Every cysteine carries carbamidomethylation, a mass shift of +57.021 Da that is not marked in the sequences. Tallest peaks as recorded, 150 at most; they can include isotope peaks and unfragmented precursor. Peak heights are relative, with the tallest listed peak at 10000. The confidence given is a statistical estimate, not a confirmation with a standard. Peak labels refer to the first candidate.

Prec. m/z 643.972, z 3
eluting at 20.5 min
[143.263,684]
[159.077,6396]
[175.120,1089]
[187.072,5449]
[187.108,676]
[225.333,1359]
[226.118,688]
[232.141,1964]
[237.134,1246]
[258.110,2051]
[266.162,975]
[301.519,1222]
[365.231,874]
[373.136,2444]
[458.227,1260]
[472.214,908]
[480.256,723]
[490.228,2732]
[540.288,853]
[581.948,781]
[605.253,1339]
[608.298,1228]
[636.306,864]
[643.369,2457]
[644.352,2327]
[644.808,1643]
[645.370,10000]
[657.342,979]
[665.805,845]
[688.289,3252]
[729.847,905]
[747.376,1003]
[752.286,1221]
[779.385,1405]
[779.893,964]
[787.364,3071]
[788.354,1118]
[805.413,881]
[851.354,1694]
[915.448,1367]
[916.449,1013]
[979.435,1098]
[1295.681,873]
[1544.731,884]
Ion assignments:
159.077	a(2)
187.072	b(2)
688.289	y(6)-CH4SO
787.364	y(7)-CH4SO
490.228	y(4)
373.136	b(4)
258.110	b(3)
232.141	y(2)
851.354	y(7)
779.385	y(13)++
605.253	y(5)
458.227	internal DVKD
237.134	internal VH
608.298	y(10)++
752.286	y(6)
979.435	y(8)
175.120	y(1)
266.162	internal HK
779.893	y(13)++ isotope
472.214	y(4)-H2O
729.847	y(12)++
365.231	internal VHK
540.288	b(10)++
665.805	y(11)++
581.948	y(15)+++
480.256	internal KDVH
Rank 1: DAADVKDVHKVM[+15.9949]DEEGR (99%)
Molecular formula: C78H128N24O31S
Calculated monoisotopic mass: 1928.8898 Da
Explained intensity: 61%
Stretches of unproven order: D1-A2, V8-H9

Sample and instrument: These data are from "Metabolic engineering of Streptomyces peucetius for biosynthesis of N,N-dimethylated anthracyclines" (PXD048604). The sample is from Streptomyces peucetius subsp. caesius. The proteins were cleaved with trypsin. Mass spectrometer: Q Exactive HF. Fragmentation method: HCD.